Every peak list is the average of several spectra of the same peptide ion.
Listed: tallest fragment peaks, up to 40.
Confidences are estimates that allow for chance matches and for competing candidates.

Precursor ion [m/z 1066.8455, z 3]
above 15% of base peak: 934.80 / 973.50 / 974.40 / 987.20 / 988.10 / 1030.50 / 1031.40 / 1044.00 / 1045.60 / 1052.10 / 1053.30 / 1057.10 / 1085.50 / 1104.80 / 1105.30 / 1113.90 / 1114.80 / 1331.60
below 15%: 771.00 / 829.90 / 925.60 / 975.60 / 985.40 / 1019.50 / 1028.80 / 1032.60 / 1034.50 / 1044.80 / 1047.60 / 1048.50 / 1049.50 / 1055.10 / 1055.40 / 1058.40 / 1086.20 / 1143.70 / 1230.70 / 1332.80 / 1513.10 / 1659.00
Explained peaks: 1030.50 [y9]; 1113.90 [b21++]; 973.50 [y8]; 1031.40 [y9 isotope]; 1085.50 [b20++]; 1331.60 [y12]; 974.40 [y8 isotope]; 934.80 [b17++]; 829.90 [y15++]; 985.40 [b18++]; 1143.70 [y10]; 1028.80 [b19++]; 771.00 [b14++]; 1019.50 [b19-H2O++]; 1230.70 [y11]; 1659.00 [y15]; 925.60 [b17-H2O++]
Candidates: {"RPGDTAVQEDLQETPMVTSLGPDTQDLER": "90%"}
Formula: C132H216N38O52S
Calculated monoisotopic mass: 3197.5147 Da
Matched intensity: 55%
From protein: Pre-B-cell leukemia transcription factor-interacting protein 1 (Pbxip1, A2VD12)
Residues the ladder does not order: R1-T14, P15-V17, P22-R29

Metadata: Origin (species): Rattus norvegicus. The technique used to fragment the peptides was CID. The fragment scans are low resolution (about ±0.5 m/z).